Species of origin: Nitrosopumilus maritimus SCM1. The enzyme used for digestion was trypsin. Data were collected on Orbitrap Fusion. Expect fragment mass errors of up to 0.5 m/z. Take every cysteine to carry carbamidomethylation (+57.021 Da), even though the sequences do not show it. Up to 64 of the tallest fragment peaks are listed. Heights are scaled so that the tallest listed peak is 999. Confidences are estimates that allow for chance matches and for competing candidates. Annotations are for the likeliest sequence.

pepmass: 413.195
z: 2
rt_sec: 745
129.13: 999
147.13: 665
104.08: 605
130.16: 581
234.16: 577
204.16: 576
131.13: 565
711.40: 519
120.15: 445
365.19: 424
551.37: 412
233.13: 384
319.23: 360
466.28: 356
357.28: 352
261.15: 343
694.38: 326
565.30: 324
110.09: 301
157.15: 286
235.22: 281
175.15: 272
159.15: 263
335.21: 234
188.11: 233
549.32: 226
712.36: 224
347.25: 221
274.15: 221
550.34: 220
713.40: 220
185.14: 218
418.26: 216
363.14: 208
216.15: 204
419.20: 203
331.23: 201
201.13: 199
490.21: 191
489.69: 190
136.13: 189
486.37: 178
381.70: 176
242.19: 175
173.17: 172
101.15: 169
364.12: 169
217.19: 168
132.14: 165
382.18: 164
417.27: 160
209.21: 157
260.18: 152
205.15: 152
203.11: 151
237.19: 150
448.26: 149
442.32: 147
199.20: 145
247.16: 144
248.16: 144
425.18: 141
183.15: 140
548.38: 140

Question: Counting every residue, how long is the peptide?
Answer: 7 amino acid residues.

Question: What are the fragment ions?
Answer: 147.13 (y1) | 204.16 (y2) | 319.23 (y3) | 466.28 (y4) | 565.30 (y5) | 694.38 (y6) | 261.15 (b2) | 129.13 (y1-H2O) | 448.26 (y4-H2O) | 233.13 (a2) | 120.15 (imm(F))

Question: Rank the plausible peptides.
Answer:
  MEVFDGK, 99%

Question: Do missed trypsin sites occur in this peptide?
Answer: Zero missed sites.

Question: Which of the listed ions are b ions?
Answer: b2.

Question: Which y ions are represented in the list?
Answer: y1, y2, y3, y4, y5 and y6.